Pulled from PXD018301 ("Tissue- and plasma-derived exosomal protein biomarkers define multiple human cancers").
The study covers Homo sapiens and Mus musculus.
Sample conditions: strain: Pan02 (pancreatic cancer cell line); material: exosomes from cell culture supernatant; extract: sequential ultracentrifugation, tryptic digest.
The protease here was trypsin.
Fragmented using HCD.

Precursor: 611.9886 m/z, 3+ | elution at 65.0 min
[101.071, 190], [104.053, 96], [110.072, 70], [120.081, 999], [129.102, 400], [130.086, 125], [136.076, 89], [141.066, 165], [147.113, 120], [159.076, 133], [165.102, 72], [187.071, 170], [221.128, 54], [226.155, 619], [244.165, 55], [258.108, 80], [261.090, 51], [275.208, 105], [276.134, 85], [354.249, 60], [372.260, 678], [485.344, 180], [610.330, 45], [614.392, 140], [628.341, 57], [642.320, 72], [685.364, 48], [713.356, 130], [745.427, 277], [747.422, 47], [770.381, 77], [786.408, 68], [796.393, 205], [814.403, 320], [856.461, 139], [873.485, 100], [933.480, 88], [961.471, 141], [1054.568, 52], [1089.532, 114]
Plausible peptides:
#1 ADAVREATFQMELPKK (prob. 99%)
PTMs: none
Intensity explained: 88%
Cleavages seen: 12 of 15
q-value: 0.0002
Taxon: Bos taurus
Neutral mass: 1832.944 Da
Peak annotations: 147.113: y1, 275.208: y2, 372.260: y3, 485.344: y4, 614.392: y5, 745.427: y6, 873.485: y7, 187.071: b2, 258.108: b3, 642.320: b6, 713.356: b7, 814.403: b8, 961.471: b9, 1089.532: b10, 129.102: y1-H2O, 130.086: y1-NH3, 354.249: y3-H2O, 856.461: y7-NH3, 796.393: b8-H2O, 159.076: a2, 685.364: a7, 786.408: a8, 933.480: a9, 226.155: int(PK), 261.090: int(ME), 276.134: int(FQ), 101.071: immonium Q, 104.053: immonium M, 120.081: immonium F